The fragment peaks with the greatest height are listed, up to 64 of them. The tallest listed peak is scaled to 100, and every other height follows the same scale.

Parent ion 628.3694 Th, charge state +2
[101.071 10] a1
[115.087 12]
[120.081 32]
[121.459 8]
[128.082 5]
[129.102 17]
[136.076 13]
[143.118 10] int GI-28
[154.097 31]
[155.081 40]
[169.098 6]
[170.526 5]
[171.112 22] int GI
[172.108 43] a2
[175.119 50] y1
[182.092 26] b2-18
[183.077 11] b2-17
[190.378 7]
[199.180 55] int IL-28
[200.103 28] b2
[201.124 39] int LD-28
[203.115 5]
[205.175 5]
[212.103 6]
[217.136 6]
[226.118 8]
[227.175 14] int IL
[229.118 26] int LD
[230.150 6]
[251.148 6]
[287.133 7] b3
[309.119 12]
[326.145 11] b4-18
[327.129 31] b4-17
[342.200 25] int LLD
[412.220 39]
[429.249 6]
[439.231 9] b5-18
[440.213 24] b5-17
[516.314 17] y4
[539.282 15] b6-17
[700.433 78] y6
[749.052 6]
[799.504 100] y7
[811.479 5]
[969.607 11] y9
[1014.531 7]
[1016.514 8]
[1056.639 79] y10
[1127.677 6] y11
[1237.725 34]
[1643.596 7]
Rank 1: QASGIVAILLDR (0.99)
Modifications: none | Molecular formula: C55H98N16O17 | Share of listed intensity explained: 68% | Cleavages seen: 7 of 11 | Measured neutral mass: 1254.724 Da | Order taken from the database: G4-I5, A7-I8, L9-D11

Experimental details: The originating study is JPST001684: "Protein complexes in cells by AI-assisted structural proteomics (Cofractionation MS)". The analysed material came from Bacillus subtilis subsp. subtilis str. 168. Sample details: strain: 168. Protein digestion was performed with trypsin. Acquired on Q Exactive.